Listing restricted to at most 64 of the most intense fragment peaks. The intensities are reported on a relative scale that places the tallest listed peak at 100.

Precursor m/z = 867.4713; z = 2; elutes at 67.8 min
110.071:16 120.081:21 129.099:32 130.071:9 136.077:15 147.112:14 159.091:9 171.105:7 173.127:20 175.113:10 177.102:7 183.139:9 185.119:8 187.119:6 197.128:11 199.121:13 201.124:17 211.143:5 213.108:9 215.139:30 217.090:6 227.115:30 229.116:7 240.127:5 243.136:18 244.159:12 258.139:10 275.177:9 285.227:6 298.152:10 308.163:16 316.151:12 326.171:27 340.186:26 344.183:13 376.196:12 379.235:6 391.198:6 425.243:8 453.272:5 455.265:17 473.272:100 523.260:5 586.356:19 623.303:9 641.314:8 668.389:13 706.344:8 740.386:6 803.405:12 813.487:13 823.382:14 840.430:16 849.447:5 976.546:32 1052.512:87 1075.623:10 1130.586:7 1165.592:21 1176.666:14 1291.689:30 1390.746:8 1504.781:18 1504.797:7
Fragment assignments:
147.112: y1
473.272: y4
586.356: y5
813.487: y7
976.546: y8
1075.623: y9
1176.666: y10
1291.689: y11
1390.746: y12
243.136: b2
344.183: b3
455.265: y4-H2O
326.171: b3-H2O
425.243: b4-H2O
641.314: b6-H2O
740.386: b7-H2O
1130.586: b10-H2O
215.139: a2
316.151: internal-TVD
391.198: internal-YNL
136.077: imm. Y
Candidate sequences:
* ELTVDTVYNLLPTQK - near certain, 99%
Modifications: none | Calculated monoisotopic mass: 1732.9247 Da | Explained intensity: 41% | Bond coverage: 10 of 14 | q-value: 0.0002 | Precursor neutral mass: 1732.928 Da | Order not fixed by the main ion series: E1-L2, N9-L10, P12-Q14

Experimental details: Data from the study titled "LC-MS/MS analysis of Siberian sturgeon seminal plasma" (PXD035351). Taxon: Acipenser baerii. Seminal plasma by double centrifugation, 3 kDa concentration; TCEP reduction, MMTS alkylation, trypsin digestion, HLB desalting; Evosep One with C18 column, Orbitrap Exploris 480 DDA HCD, four MS1 ranges (350-600, 600-800, 800-1400, 350-1400 m/z). Sample conditions: material: seminal plasma; treatment: LH-RH injection. The digest was prepared with trypsin. Acquisition instrument: Orbitrap Exploris 480.